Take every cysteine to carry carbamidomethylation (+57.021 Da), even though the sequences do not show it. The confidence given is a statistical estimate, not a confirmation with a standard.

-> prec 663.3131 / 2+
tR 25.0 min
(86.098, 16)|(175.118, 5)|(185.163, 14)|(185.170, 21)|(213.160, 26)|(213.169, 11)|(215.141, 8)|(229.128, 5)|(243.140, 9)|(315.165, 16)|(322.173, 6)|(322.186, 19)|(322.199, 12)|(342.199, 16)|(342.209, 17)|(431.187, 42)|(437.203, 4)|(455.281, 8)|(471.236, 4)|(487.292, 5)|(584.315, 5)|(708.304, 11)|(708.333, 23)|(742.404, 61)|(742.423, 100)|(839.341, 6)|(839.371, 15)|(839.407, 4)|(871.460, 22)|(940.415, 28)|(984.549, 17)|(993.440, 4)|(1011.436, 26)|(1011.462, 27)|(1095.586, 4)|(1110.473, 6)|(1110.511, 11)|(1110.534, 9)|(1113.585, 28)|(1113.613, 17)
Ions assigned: 175.118: y1 +R, 322.186: y2 +F, 708.333: y6, 839.371: y7 +M, 940.415: y8 +T, 1011.462: y9 +A, 1110.534: y10 +V, 315.165: b3 +TNV, 993.440: y9-H2O
Assignment: TNVATMGVDDFR [secure]
Mods: none
Elemental formula: C55H88N16O20S
Monoisotopic mass: 1324.6082 Da
Precursor error: +2.6 ppm
Intensity explained: 21%
Bonds covered: 7 of 11
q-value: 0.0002
Looks chimeric with: IVELEPSAAIQR, 2+, precursor 663.37. Ions: 213.160: b2, 342.199: b3, 742.423: y7, 871.460: y8, 984.549: y9, 1113.585: y10

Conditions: The biological material was derived from Streptomyces globisporus. Conditions of this sample: material: mycelium; setting: rhizosphere isolate of wild medicinal plants; medium: ISP-4 broth; time: 3 days growth; extract: intracellular proteins, tryptic digest. Peptides were produced with trypsin as the protease. The mass spectrometer was TripleTOF 5600.